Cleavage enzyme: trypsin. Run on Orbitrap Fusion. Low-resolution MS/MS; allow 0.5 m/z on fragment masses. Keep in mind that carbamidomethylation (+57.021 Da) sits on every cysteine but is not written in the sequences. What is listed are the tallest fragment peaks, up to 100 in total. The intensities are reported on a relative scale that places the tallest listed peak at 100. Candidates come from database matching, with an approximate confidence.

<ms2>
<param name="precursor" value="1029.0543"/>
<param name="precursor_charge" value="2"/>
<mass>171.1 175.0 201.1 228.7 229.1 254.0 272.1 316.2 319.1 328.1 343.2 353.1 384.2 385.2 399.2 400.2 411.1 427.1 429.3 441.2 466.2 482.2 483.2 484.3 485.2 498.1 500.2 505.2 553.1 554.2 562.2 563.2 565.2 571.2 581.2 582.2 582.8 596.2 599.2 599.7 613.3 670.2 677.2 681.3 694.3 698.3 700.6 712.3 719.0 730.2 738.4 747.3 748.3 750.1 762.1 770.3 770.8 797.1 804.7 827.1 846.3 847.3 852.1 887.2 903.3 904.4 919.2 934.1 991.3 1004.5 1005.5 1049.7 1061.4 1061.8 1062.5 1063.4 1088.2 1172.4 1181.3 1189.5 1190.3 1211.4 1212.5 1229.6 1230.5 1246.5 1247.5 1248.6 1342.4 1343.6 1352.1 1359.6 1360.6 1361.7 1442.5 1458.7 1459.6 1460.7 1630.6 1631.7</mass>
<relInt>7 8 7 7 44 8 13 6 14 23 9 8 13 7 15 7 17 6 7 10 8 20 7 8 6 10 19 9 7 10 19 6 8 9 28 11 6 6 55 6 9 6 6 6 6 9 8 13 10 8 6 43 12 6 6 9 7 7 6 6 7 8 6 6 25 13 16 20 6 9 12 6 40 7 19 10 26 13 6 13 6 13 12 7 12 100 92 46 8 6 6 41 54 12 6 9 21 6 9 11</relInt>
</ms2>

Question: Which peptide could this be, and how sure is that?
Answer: VEVVTAVLGQGTGVGQGSVSGR
Confidence: high
Next best: n/a

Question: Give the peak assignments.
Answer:
175.0 → y1
201.1 → a2
229.1 → b2
319.1 → y3
328.1 → b3
399.2 → a4
427.1 → b4
500.2 → a5
505.2 → y5
562.2 → y6
563.2 → y6 isotope
571.2 → a6
581.2 → b6-H2O
582.2 → b6-H2O isotope
599.2 → b6
698.3 → b7
747.3 → y8
748.3 → y8 isotope
846.3 → y9
903.3 → y10
904.4 → y10 isotope
1004.5 → y11
1061.4 → y12
1172.4 → y13-NH3
1189.5 → y13
1190.3 → y13 isotope
1211.4 → b13
1212.5 → b13 isotope
1246.5 → y14
1247.5 → y14 isotope
1359.6 → y15
1458.7 → y16
1630.6 → y18
1631.7 → y18 isotope

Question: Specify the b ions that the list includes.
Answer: b2, b3, b4, b6, b7 and b13.

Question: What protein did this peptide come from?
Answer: Pyruvate kinase (Tery_2926, Q110I2), residues 473 to 494.